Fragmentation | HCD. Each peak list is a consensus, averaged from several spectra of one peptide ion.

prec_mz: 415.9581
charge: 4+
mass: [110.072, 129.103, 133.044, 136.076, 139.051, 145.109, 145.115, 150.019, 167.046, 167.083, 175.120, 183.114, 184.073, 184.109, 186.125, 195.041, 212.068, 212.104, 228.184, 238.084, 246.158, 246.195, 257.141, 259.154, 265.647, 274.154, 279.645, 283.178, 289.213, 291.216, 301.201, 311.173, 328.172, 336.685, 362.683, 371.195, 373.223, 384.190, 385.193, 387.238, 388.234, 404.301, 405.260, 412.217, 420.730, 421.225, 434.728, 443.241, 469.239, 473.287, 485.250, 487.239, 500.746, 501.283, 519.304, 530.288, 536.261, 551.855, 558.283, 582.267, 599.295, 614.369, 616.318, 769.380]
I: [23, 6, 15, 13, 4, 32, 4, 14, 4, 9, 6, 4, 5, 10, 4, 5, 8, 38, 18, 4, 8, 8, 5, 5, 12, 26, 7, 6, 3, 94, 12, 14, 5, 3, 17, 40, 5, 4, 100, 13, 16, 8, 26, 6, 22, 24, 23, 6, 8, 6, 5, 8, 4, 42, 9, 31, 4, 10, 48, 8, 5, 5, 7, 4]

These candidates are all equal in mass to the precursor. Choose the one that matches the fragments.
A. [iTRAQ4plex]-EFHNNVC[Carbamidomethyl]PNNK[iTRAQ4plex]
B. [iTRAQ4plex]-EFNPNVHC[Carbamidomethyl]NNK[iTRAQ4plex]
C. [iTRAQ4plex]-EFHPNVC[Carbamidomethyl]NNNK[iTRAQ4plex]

Candidate C. Count of matched b and y ions: 7 for A, 5 for B and 11 for C.

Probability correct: 0.99
Ion assignments: imm H (110.07), imm C(cam) (133.04), intact tag (145.11), int(PN-CO) (184.11), int(PN) (212.10), a1 (246.16), b1 (274.15), b3^2+ (279.65), y1 (291.22), int(PNV) (311.17), b4^2+ (328.17), b5^2+ (385.19), y2-NH3 (388.23), y2 (405.26), b2 (421.23), b6^2+ (434.73), y3 (519.30), a3 (530.29), b3 (558.28), y4-NH3 (616.32), b5 (769.38)